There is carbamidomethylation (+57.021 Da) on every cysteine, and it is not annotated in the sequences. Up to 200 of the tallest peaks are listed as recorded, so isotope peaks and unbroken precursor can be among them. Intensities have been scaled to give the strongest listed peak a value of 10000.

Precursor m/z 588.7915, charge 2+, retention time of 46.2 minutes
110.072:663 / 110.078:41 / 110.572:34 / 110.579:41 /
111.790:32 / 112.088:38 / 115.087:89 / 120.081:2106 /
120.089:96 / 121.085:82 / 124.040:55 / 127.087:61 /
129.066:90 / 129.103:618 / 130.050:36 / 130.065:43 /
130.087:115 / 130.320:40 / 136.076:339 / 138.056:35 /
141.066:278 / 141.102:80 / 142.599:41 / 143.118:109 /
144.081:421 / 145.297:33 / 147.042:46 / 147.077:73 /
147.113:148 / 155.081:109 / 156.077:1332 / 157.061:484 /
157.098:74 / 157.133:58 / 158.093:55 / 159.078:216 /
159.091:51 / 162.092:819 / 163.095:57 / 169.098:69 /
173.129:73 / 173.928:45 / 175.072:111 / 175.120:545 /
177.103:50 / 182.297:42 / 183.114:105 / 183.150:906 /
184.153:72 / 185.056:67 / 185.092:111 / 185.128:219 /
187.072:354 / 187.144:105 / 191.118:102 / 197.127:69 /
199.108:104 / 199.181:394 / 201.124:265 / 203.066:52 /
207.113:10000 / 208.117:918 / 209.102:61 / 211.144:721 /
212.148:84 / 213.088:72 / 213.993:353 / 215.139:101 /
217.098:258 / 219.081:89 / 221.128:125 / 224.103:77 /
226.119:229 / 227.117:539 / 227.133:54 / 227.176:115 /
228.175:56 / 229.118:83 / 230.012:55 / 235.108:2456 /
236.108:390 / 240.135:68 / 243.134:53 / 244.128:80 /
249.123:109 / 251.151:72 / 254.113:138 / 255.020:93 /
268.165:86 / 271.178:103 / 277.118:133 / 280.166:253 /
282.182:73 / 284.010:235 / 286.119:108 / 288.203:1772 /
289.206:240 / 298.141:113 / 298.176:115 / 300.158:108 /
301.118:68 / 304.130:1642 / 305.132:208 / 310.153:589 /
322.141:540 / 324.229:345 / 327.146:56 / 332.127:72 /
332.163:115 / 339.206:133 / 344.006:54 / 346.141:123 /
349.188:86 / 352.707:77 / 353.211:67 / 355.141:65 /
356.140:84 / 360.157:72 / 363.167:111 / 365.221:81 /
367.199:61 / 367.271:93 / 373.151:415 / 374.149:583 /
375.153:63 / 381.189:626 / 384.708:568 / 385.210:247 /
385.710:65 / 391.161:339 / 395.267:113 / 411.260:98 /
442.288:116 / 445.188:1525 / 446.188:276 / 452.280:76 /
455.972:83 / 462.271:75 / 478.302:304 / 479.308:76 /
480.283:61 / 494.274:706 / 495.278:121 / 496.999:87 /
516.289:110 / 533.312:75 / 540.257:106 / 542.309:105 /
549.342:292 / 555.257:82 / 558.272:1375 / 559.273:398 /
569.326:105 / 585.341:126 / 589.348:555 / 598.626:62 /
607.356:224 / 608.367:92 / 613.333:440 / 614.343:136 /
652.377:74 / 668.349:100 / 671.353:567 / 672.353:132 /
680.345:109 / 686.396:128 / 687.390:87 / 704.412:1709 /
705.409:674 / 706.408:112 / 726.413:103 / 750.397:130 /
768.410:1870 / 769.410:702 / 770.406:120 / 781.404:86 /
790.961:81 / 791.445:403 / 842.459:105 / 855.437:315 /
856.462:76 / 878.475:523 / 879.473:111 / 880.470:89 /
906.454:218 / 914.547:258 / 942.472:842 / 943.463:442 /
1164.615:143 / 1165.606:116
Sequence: SFSSPLLAM[Oxidation]AH
Estimated confidence: 0.99
PTMs: oxidation on M9
Elemental formula: C52H81N13O16S
Error: +3.4 ppm
Backbone bonds with an ion: 9 of 10
Protein match: KICSTOR complex protein kaptin (KPTN, Q9Y664)
Species: Homo sapiens
Precursor neutral mass: 1175.568 Da
Residues whose order the peaks leave open: S1-F2
Assigned peaks: 110.072 immonium H, 120.081 immonium F, 121.085 immonium F iso1, 147.077 int(SS-CO), 156.077 y1, 157.061 int(SS-H2O), 157.098 int(SP-CO), 157.133 int(LA-CO), 175.072 int(SS), 183.150 int(PL-CO), 184.153 int(PL-CO) iso1, 185.092 int(SP), 185.128 int(LA), 199.181 int(LL-CO), 207.113 a2, 208.117 a2 iso1, 209.102 y2-H2O, 211.144 int(PL), 212.148 int(PL) iso1, 217.098 b2-H2O, 219.081 int(AM[Oxidation]), 227.117 y2, 227.176 int(LL), 235.108 b2, 280.166 int(SPL-H2O), 298.176 int(SPL), 304.130 b3-H2O, 305.132 b3-H2O iso1, 310.153 y3-CH4SO, 322.141 b3, 324.229 int(PLL), 332.163 int(LAM[Oxidation]), 352.707 y7-CH4SO++, 353.211 y7-CH4SO++ iso1, 356.140 y3-H2O, 374.149 y3, 375.153 y3 iso1, 381.189 y4-CH4SO, 384.708 y7++, 385.210 int(SSPL), 391.161 b4-H2O, 395.267 int(PLLA), 411.260 int(SPLL), 445.188 y4, 446.188 y4 iso1, 494.274 y5-CH4SO, 495.278 y5-CH4SO iso1, 558.272 y5, 559.273 y5 iso1, 607.356 y6-CH4SO, 671.353 y6, 672.353 y6 iso1, 704.412 y7-CH4SO, 705.409 y7-CH4SO iso1, 706.408 y7-CH4SO iso2, 768.410 y7, 769.410 y7 iso1, 791.445 y8-CH4SO, 855.437 y8, 878.475 y9-CH4SO, 879.473 y9-CH4SO iso1, 880.470 y9-CH4SO iso2, 942.472 y9

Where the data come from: Source organism: Homo sapiens. Fragmentation: HCD.